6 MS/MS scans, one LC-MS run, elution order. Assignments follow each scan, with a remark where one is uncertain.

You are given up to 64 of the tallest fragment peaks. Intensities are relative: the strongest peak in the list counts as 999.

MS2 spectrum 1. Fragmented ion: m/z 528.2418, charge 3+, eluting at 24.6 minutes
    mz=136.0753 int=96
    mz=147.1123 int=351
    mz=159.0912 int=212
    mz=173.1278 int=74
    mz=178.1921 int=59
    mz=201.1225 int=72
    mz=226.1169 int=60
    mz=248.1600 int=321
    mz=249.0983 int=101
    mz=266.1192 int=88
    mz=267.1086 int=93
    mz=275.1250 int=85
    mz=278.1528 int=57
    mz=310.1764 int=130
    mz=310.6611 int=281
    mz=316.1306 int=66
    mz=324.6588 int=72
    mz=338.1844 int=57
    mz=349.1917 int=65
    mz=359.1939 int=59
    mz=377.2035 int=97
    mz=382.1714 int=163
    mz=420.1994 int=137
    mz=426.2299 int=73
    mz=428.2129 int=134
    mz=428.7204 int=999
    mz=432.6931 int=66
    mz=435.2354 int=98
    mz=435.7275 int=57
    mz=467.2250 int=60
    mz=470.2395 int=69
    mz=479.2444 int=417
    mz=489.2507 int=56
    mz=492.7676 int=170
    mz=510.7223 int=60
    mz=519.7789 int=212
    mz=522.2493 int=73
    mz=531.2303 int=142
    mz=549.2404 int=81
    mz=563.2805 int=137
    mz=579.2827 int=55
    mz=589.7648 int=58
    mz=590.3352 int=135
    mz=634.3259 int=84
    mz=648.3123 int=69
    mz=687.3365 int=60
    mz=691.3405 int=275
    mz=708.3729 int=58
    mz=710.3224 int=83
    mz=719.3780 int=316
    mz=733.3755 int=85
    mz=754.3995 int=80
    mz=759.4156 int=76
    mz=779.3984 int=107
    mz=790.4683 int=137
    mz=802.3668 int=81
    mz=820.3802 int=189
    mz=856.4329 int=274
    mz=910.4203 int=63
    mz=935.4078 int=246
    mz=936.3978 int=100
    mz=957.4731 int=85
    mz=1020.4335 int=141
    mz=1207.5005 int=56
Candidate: HD[Dehydrated]GKEVDEGAWETK
Conf.: 80%
Competing matches: HDGKE[Dehydrated]VDEGAWETK (5%); none of these (15%)
Taxon: Homo sapiens
Measured neutral mass: 1581.704 Da
Fragment annotation (top candidate):
    mz=136.0753 int=96 none
    mz=147.1123 int=351 y1
    mz=159.0912 int=212 W immonium
    mz=173.1278 int=74 none
    mz=178.1921 int=59 none
    mz=201.1225 int=72 none
    mz=226.1169 int=60 none
    mz=248.1600 int=321 y2
    mz=249.0983 int=101 none
    mz=266.1192 int=88 b5-H2O^2
    mz=267.1086 int=93 none
    mz=275.1250 int=85 b5^2
    mz=278.1528 int=57 none
    mz=310.1764 int=130 none
    mz=310.6611 int=281 none
    mz=316.1306 int=66 none
    mz=324.6588 int=72 b6^2
    mz=338.1844 int=57 none
    mz=349.1917 int=65 none
    mz=359.1939 int=59 y3-H2O
    mz=377.2035 int=97 y3
    mz=382.1714 int=163 b7^2
    mz=420.1994 int=137 b4
    mz=426.2299 int=73 none
    mz=428.2129 int=134 none
    mz=428.7204 int=999 none
    mz=432.6931 int=66 none
    mz=435.2354 int=98 none
    mz=435.7275 int=57 none
    mz=467.2250 int=60 none
    mz=470.2395 int=69 none
    mz=479.2444 int=417 none
    mz=489.2507 int=56 none
    mz=492.7676 int=170 none
    mz=510.7223 int=60 b10^2
    mz=519.7789 int=212 none
    mz=522.2493 int=73 none
    mz=531.2303 int=142 b5-H2O
    mz=549.2404 int=81 b5
    mz=563.2805 int=137 y4
    mz=579.2827 int=55 none
    mz=589.7648 int=58 none
    mz=590.3352 int=135 none
    mz=634.3259 int=84 y5
    mz=648.3123 int=69 b6
    mz=687.3365 int=60 none
    mz=691.3405 int=275 y6
    mz=708.3729 int=58 none
    mz=710.3224 int=83 none
    mz=719.3780 int=316 none
    mz=733.3755 int=85 none
    mz=754.3995 int=80 none
    mz=759.4156 int=76 none
    mz=779.3984 int=107 none
    mz=790.4683 int=137 none
    mz=802.3668 int=81 y7-H2O
    mz=820.3802 int=189 y7
    mz=856.4329 int=274 none
    mz=910.4203 int=63 none
    mz=935.4078 int=246 y8
    mz=936.3978 int=100 none
    mz=957.4731 int=85 none
    mz=1020.4335 int=141 b10
    mz=1207.5005 int=56 none

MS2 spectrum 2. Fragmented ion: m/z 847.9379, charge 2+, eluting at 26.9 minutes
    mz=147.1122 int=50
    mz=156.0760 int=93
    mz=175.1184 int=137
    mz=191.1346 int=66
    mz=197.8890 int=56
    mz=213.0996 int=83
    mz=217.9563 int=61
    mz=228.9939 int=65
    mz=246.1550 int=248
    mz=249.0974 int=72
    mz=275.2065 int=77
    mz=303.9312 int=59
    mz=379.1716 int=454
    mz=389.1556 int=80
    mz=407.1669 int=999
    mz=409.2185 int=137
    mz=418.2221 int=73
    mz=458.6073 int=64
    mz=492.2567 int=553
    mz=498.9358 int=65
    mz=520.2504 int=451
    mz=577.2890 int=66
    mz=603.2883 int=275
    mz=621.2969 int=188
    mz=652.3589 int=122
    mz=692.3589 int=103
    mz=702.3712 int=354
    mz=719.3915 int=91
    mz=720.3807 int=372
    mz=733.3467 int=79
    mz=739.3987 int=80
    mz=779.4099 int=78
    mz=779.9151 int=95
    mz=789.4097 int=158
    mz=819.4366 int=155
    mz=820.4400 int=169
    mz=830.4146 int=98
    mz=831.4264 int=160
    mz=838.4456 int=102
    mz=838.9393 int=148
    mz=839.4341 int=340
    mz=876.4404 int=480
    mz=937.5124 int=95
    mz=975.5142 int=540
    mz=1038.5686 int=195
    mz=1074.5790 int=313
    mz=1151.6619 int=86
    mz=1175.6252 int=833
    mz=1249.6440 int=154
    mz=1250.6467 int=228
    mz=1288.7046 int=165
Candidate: HTRPQ[Ammonia-loss]VSSVRLM[Oxidation]ER
Conf.: 40%
Competing matches: none of these (60%)
Measured neutral mass: 1693.861 Da
Fragment annotation:
    mz=147.1122 int=50 none
    mz=156.0760 int=93 none
    mz=175.1184 int=137 y1
    mz=191.1346 int=66 none
    mz=197.8890 int=56 none
    mz=213.0996 int=83 none
    mz=217.9563 int=61 none
    mz=228.9939 int=65 none
    mz=246.1550 int=248 none
    mz=249.0974 int=72 none
    mz=275.2065 int=77 none
    mz=303.9312 int=59 none
    mz=379.1716 int=454 none
    mz=389.1556 int=80 none
    mz=407.1669 int=999 none
    mz=409.2185 int=137 none
    mz=418.2221 int=73 none
    mz=458.6073 int=64 none
    mz=492.2567 int=553 none
    mz=498.9358 int=65 none
    mz=520.2504 int=451 none
    mz=577.2890 int=66 none
    mz=603.2883 int=275 b5
    mz=621.2969 int=188 none
    mz=652.3589 int=122 none
    mz=692.3589 int=103 none
    mz=702.3712 int=354 b6
    mz=719.3915 int=91 none
    mz=720.3807 int=372 y5
    mz=733.3467 int=79 none
    mz=739.3987 int=80 none
    mz=779.4099 int=78 y13^2
    mz=779.9151 int=95 y13^2+i
    mz=789.4097 int=158 b7
    mz=819.4366 int=155 y6
    mz=820.4400 int=169 none
    mz=830.4146 int=98 none
    mz=831.4264 int=160 none
    mz=838.4456 int=102 none
    mz=838.9393 int=148 p-H2O^2
    mz=839.4341 int=340 p-NH3^2
    mz=876.4404 int=480 b8
    mz=937.5124 int=95 none
    mz=975.5142 int=540 b9
    mz=1038.5686 int=195 none
    mz=1074.5790 int=313 y9-H2O
    mz=1151.6619 int=86 none
    mz=1175.6252 int=833 none
    mz=1249.6440 int=154 none
    mz=1250.6467 int=228 none
    mz=1288.7046 int=165 none

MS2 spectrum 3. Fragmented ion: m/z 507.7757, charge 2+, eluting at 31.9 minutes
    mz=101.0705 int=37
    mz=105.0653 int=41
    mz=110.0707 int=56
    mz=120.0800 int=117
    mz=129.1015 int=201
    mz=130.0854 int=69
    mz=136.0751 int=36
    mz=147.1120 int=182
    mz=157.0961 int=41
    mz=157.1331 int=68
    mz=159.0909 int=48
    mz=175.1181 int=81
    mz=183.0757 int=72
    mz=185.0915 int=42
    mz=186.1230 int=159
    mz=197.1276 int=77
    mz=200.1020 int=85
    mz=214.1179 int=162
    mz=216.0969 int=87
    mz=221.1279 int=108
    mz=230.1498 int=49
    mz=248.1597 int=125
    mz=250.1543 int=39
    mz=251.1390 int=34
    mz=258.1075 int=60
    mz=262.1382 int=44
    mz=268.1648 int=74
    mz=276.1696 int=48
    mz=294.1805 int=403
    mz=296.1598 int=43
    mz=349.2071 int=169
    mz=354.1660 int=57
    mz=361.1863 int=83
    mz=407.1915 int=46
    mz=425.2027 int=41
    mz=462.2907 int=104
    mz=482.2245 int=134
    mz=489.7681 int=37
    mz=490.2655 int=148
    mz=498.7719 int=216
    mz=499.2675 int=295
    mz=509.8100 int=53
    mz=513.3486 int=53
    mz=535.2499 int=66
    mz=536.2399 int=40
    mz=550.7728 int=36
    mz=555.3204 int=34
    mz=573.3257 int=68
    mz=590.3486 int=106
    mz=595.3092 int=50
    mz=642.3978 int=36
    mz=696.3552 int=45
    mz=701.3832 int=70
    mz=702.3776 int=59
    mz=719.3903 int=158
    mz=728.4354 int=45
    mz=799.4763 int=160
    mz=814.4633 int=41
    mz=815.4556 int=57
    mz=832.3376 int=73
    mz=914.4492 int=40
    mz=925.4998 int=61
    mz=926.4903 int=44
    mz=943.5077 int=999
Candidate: AQ[Ammonia-loss]LEQLTTK
Conf.: 45%
Competing matches: none of these (55%)
Measured neutral mass: 1013.537 Da
Fragment annotation:
    mz=101.0705 int=37 Q immonium
    mz=105.0653 int=41 none
    mz=110.0707 int=56 none
    mz=120.0800 int=117 none
    mz=129.1015 int=201 y1-H2O
    mz=130.0854 int=69 y1-NH3
    mz=136.0751 int=36 none
    mz=147.1120 int=182 y1
    mz=157.0961 int=41 none
    mz=157.1331 int=68 none
    mz=159.0909 int=48 none
    mz=175.1181 int=81 none
    mz=183.0757 int=72 b2
    mz=185.0915 int=42 none
    mz=186.1230 int=159 none
    mz=197.1276 int=77 none
    mz=200.1020 int=85 none
    mz=214.1179 int=162 none
    mz=216.0969 int=87 none
    mz=221.1279 int=108 none
    mz=230.1498 int=49 y2-H2O
    mz=248.1597 int=125 y2
    mz=250.1543 int=39 none
    mz=251.1390 int=34 none
    mz=258.1075 int=60 int. EQ
    mz=262.1382 int=44 none
    mz=268.1648 int=74 a3
    mz=276.1696 int=48 none
    mz=294.1805 int=403 none
    mz=296.1598 int=43 b3
    mz=349.2071 int=169 y3
    mz=354.1660 int=57 int. Q[Ammonia-loss]LE
    mz=361.1863 int=83 none
    mz=407.1915 int=46 b4-H2O
    mz=425.2027 int=41 b4
    mz=462.2907 int=104 y4
    mz=482.2245 int=134 int. Q[Ammonia-loss]LEQ
    mz=489.7681 int=37 none
    mz=490.2655 int=148 none
    mz=498.7719 int=216 p-H2O^2
    mz=499.2675 int=295 p-NH3^2
    mz=509.8100 int=53 none
    mz=513.3486 int=53 none
    mz=535.2499 int=66 b5-H2O
    mz=536.2399 int=40 none
    mz=550.7728 int=36 none
    mz=555.3204 int=34 none
    mz=573.3257 int=68 y5-NH3
    mz=590.3486 int=106 y5
    mz=595.3092 int=50 none
    mz=642.3978 int=36 none
    mz=696.3552 int=45 none
    mz=701.3832 int=70 y6-H2O
    mz=702.3776 int=59 none
    mz=719.3903 int=158 y6
    mz=728.4354 int=45 none
    mz=799.4763 int=160 none
    mz=814.4633 int=41 y7-H2O
    mz=815.4556 int=57 y7-NH3
    mz=832.3376 int=73 none
    mz=914.4492 int=40 none
    mz=925.4998 int=61 y8-H2O
    mz=926.4903 int=44 none
    mz=943.5077 int=999 y8

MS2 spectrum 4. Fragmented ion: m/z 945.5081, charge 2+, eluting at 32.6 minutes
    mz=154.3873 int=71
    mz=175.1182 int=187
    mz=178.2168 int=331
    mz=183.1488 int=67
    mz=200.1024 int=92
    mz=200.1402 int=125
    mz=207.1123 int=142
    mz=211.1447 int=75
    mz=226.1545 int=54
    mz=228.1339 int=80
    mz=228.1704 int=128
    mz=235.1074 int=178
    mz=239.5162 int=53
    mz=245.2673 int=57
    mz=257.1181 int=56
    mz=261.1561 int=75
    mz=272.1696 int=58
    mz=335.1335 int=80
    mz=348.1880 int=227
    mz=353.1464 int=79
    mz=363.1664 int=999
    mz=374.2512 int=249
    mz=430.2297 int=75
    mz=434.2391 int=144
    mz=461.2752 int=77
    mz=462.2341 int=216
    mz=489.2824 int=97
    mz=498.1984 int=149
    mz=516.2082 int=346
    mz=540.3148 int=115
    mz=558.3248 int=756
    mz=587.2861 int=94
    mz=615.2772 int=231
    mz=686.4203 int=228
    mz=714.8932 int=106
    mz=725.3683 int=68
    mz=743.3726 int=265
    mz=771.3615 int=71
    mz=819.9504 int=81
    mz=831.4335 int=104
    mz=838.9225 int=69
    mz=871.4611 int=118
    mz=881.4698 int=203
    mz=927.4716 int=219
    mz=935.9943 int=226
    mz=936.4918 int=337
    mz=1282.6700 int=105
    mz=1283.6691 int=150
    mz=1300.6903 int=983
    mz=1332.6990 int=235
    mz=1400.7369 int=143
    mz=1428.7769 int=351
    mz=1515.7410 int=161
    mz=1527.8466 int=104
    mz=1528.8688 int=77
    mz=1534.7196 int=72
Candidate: YAQVKPD[Dehydrated]GTYVKPLSNK
Conf.: 60%
Competing matches: YAQVKPDGT[Dehydrated]YVKPLSNK (20%); none of these (20%)
Taxon: Homo sapiens
Measured neutral mass: 1889.002 Da
Fragment annotation (top candidate):
    mz=154.3873 int=71 none
    mz=175.1182 int=187 none
    mz=178.2168 int=331 none
    mz=183.1488 int=67 int. PL-CO
    mz=200.1024 int=92 int. AQ
    mz=200.1402 int=125 int. QV-CO
    mz=207.1123 int=142 a2
    mz=211.1447 int=75 int. PL
    mz=226.1545 int=54 int. KP
    mz=228.1339 int=80 int. QV
    mz=228.1704 int=128 int. VK
    mz=235.1074 int=178 b2
    mz=239.5162 int=53 none
    mz=245.2673 int=57 none
    mz=257.1181 int=56 none
    mz=261.1561 int=75 y2
    mz=272.1696 int=58 none
    mz=335.1335 int=80 none
    mz=348.1880 int=227 y3
    mz=353.1464 int=79 int. PD[Dehydrated]GT
    mz=363.1664 int=999 b3
    mz=374.2512 int=249 none
    mz=430.2297 int=75 none
    mz=434.2391 int=144 a4
    mz=461.2752 int=77 y4
    mz=462.2341 int=216 b4
    mz=489.2824 int=97 none
    mz=498.1984 int=149 none
    mz=516.2082 int=346 int. PD[Dehydrated]GTY
    mz=540.3148 int=115 y5-H2O
    mz=558.3248 int=756 y5
    mz=587.2861 int=94 none
    mz=615.2772 int=231 int. PD[Dehydrated]GTYV
    mz=686.4203 int=228 y6
    mz=714.8932 int=106 y13^2
    mz=725.3683 int=68 none
    mz=743.3726 int=265 none
    mz=771.3615 int=71 none
    mz=819.9504 int=81 y15-NH3^2
    mz=831.4335 int=104 none
    mz=838.9225 int=69 none
    mz=871.4611 int=118 none
    mz=881.4698 int=203 none
    mz=927.4716 int=219 none
    mz=935.9943 int=226 none
    mz=936.4918 int=337 none
    mz=1282.6700 int=105 y12-H2O
    mz=1283.6691 int=150 y12-NH3
    mz=1300.6903 int=983 y12
    mz=1332.6990 int=235 b12
    mz=1400.7369 int=143 none
    mz=1428.7769 int=351 y13
    mz=1515.7410 int=161 none
    mz=1527.8466 int=104 y14
    mz=1528.8688 int=77 none
    mz=1534.7196 int=72 none

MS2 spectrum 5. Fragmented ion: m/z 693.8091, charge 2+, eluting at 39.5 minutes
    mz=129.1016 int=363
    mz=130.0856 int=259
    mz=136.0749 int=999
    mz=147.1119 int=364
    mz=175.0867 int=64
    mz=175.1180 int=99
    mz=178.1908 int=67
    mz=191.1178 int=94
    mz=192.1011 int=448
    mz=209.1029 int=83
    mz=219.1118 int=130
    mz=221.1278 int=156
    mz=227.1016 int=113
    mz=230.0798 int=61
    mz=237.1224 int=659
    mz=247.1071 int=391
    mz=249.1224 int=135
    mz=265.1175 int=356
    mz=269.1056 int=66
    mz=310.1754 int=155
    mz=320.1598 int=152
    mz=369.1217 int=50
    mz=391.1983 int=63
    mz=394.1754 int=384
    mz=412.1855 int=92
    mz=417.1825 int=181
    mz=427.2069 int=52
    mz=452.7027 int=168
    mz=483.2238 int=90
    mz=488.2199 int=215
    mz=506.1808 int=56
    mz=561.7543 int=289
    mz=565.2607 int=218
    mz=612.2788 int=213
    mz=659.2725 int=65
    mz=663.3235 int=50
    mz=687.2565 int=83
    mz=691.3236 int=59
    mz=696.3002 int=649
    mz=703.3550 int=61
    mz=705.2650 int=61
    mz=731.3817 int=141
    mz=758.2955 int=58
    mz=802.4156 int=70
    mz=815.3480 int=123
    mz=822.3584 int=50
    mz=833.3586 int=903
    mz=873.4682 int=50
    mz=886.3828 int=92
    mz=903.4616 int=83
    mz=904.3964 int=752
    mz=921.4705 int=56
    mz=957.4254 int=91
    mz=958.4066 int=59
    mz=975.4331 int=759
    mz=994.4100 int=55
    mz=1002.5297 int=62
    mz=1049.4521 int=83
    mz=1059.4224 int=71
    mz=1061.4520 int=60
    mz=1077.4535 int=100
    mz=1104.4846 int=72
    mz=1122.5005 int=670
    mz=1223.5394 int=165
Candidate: YTFAAHMDGT[Dehydrated]YK
Conf.: 50%
Competing matches: YTFAAHMD[Dehydrated]GTYK (35%)
Taxon: Homo sapiens
Measured neutral mass: 1385.604 Da
Fragment annotation (top candidate):
    mz=129.1016 int=363 y1-H2O
    mz=130.0856 int=259 y1-NH3
    mz=136.0749 int=999 Y immonium
    mz=147.1119 int=364 y1
    mz=175.0867 int=64 none
    mz=175.1180 int=99 none
    mz=178.1908 int=67 none
    mz=191.1178 int=94 int. FA-CO
    mz=192.1011 int=448 none
    mz=209.1029 int=83 int. AH
    mz=219.1118 int=130 int. FA
    mz=221.1278 int=156 int. TF-CO
    mz=227.1016 int=113 none
    mz=230.0798 int=61 none
    mz=237.1224 int=659 a2
    mz=247.1071 int=391 b2-H2O
    mz=249.1224 int=135 int. TF
    mz=265.1175 int=356 b2
    mz=269.1056 int=66 int. HM
    mz=310.1754 int=155 y2
    mz=320.1598 int=152 int. TFA
    mz=369.1217 int=50 none
    mz=391.1983 int=63 int. TFAA
    mz=394.1754 int=384 b3-H2O
    mz=412.1855 int=92 b3
    mz=417.1825 int=181 y7^2
    mz=427.2069 int=52 int. FAAH
    mz=452.7027 int=168 y8^2
    mz=483.2238 int=90 b4
    mz=488.2199 int=215 y9^2
    mz=506.1808 int=56 none
    mz=561.7543 int=289 y10^2
    mz=565.2607 int=218 y5
    mz=612.2788 int=213 y11^2
    mz=659.2725 int=65 none
    mz=663.3235 int=50 a6
    mz=687.2565 int=83 none
    mz=691.3236 int=59 b6
    mz=696.3002 int=649 y6
    mz=703.3550 int=61 none
    mz=705.2650 int=61 none
    mz=731.3817 int=141 none
    mz=758.2955 int=58 none
    mz=802.4156 int=70 none
    mz=815.3480 int=123 y7-H2O
    mz=822.3584 int=50 b7
    mz=833.3586 int=903 y7
    mz=873.4682 int=50 none
    mz=886.3828 int=92 y8-H2O
    mz=903.4616 int=83 none
    mz=904.3964 int=752 y8
    mz=921.4705 int=56 none
    mz=957.4254 int=91 y9-H2O
    mz=958.4066 int=59 y9-NH3
    mz=975.4331 int=759 y9
    mz=994.4100 int=55 b9
    mz=1002.5297 int=62 none
    mz=1049.4521 int=83 none
    mz=1059.4224 int=71 none
    mz=1061.4520 int=60 none
    mz=1077.4535 int=100 none
    mz=1104.4846 int=72 y10-H2O
    mz=1122.5005 int=670 y10
    mz=1223.5394 int=165 y11

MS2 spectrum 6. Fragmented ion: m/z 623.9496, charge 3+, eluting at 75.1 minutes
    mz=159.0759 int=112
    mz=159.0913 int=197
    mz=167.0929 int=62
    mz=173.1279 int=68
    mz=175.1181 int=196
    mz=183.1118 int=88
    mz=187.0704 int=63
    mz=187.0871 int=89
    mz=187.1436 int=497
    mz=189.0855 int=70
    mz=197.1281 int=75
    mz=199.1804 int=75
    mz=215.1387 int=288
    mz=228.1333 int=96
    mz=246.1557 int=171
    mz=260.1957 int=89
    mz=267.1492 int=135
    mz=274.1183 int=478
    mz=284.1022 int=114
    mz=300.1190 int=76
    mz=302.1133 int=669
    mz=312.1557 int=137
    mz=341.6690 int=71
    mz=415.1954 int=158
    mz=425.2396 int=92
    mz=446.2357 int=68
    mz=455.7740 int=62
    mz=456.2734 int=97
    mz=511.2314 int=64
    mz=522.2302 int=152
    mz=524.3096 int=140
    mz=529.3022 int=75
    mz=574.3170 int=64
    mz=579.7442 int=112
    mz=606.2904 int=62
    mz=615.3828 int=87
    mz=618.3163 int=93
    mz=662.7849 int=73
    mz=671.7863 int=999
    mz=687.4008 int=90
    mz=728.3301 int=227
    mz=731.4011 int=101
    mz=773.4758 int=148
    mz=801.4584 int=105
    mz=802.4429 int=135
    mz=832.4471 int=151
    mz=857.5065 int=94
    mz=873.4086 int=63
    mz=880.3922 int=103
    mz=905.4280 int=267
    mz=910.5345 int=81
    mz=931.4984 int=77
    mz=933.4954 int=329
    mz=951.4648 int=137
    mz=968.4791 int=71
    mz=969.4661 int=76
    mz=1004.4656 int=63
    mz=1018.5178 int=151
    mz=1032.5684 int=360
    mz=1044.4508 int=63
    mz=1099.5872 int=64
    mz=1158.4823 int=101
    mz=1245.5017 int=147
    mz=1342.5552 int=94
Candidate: DWILPSDYD[Dehydrated]HAEAEAR
Conf.: 75%
Competing matches: DWILPSDYDHAE[Dehydrated]AEAR (10%); none of these (15%)
Taxon: Homo sapiens
Measured neutral mass: 1868.827 Da
Fragment annotation (top candidate):
    mz=159.0759 int=112 none
    mz=159.0913 int=197 W immonium
    mz=167.0929 int=62 none
    mz=173.1279 int=68 none
    mz=175.1181 int=196 y1
    mz=183.1118 int=88 none
    mz=187.0704 int=63 none
    mz=187.0871 int=89 none
    mz=187.1436 int=497 none
    mz=189.0855 int=70 none
    mz=197.1281 int=75 none
    mz=199.1804 int=75 none
    mz=215.1387 int=288 none
    mz=228.1333 int=96 none
    mz=246.1557 int=171 y2
    mz=260.1957 int=89 none
    mz=267.1492 int=135 none
    mz=274.1183 int=478 a2
    mz=284.1022 int=114 b2-H2O
    mz=300.1190 int=76 int. PSD
    mz=302.1133 int=669 b2
    mz=312.1557 int=137 none
    mz=341.6690 int=71 none
    mz=415.1954 int=158 b3
    mz=425.2396 int=92 none
    mz=446.2357 int=68 y4
    mz=455.7740 int=62 none
    mz=456.2734 int=97 none
    mz=511.2314 int=64 none
    mz=522.2302 int=152 y9^2
    mz=524.3096 int=140 none
    mz=529.3022 int=75 none
    mz=574.3170 int=64 none
    mz=579.7442 int=112 y10^2
    mz=606.2904 int=62 none
    mz=615.3828 int=87 none
    mz=618.3163 int=93 none
    mz=662.7849 int=73 y12-H2O^2
    mz=671.7863 int=999 y12^2
    mz=687.4008 int=90 none
    mz=728.3301 int=227 y13^2
    mz=731.4011 int=101 none
    mz=773.4758 int=148 none
    mz=801.4584 int=105 none
    mz=802.4429 int=135 none
    mz=832.4471 int=151 none
    mz=857.5065 int=94 none
    mz=873.4086 int=63 none
    mz=880.3922 int=103 y8
    mz=905.4280 int=267 none
    mz=910.5345 int=81 none
    mz=931.4984 int=77 none
    mz=933.4954 int=329 none
    mz=951.4648 int=137 none
    mz=968.4791 int=71 none
    mz=969.4661 int=76 none
    mz=1004.4656 int=63 none
    mz=1018.5178 int=151 none
    mz=1032.5684 int=360 none
    mz=1044.4508 int=63 none
    mz=1099.5872 int=64 none
    mz=1158.4823 int=101 y10
    mz=1245.5017 int=147 y11
    mz=1342.5552 int=94 y12

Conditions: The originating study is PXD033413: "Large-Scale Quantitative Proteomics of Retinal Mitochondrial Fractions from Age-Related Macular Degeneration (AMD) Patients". In terms of species, the sample is from Homo sapiens. Proteolysis was carried out with trypsin. Instrument used: Orbitrap Fusion Lumos.